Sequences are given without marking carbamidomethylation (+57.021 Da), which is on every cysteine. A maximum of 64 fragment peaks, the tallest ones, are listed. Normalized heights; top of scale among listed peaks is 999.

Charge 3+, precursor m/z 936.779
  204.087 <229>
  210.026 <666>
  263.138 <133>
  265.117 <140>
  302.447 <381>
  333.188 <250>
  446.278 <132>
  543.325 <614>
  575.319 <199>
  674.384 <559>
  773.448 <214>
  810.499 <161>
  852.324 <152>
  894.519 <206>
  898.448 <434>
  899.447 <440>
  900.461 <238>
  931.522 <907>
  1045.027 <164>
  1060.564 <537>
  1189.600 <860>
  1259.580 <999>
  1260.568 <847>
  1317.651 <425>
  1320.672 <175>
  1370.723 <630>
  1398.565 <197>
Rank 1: EYEM(ox)KLHTEAQ(deam)IQEEGTVVELTGR with an M+1 precursor
P(correct): 0.35
Close rivals: EYEM(ox)KLHTEAQ(deam)IQ(deam)EEGTVVELTGR [0.35]; EYEM(ox)KLHTEAQIQ(deam)EEGTVVELTGR with an M+1 precursor [0.10]
Source protein: Alpha-2-macroglobulin (A2M, P01023)
Protein positions: 315-338
Taxon: Homo sapiens
Precursor neutral mass: 2807.315 Da (M+1 peak)
Peak annotations for the leading candidate:
m/z 265.12: a2
m/z 333.19: y3
m/z 446.28: y4
m/z 575.32: y5
m/z 674.38: y6
m/z 773.45: y7
m/z 931.52: y9
m/z 1060.56: y10
m/z 1189.60: y11
m/z 1317.65: y12

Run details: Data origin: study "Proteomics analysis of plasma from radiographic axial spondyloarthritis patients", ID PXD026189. This one is from Homo sapiens. Peptides were generated by digestion with trypsin. What were the spectra measured on? Q Exactive HF.